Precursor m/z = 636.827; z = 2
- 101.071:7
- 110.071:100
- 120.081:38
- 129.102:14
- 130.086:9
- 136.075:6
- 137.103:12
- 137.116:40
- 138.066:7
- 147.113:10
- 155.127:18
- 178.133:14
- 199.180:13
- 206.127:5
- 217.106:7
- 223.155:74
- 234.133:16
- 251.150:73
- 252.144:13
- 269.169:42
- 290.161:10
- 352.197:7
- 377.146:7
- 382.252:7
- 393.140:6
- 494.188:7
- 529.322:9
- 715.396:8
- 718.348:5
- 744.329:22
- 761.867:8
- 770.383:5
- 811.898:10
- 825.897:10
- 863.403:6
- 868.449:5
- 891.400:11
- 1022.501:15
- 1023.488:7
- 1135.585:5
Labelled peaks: 155.127 is y1 +K[Label:13C(6)15N(2)] | 269.169 is y2 +N | 382.252 is y3 +I | 529.322 is y4 +F | 1022.501 is y8 | 1135.585 is y9 +L | 251.150 is b2 +HL | 352.197 is b3 +T | 744.329 is b6 +YND | 891.400 is b7 +F | 137.116 is y1-H2O | 252.144 is y2-NH3 | 223.155 is a2 | 863.403 is a7 | 377.146 is int. NDF | 393.140 is int. YND | 494.188 is int. TYND | 110.071 is Imm-H | 120.081 is Imm-F | 136.075 is Imm-Y
Top hit: HLTYNDFINK[Label:13C(6)15N(2)] - 99%
Modified residues: a heavy SILAC label on K10
Share of listed intensity explained: 73%
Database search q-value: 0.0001
From protein: DNA topoisomerase 2-beta (TOP2B, Q02880)
Observed mass: 1271.639 Da
Residues whose order the peaks leave open: Y4-D6

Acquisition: The specimen is from Homo sapiens. Recorded for this sample: strain: HEK293T; material: nuclear extract pull-down; extract: mononucleosome pull-down, in-gel digest; bait: H2AK119ub1 mononucleosome and unmodified H2A mononucleosome mixed. The protein sample was treated with trypsin for digestion. Fragmentation: HCD; instrument: Q Exactive.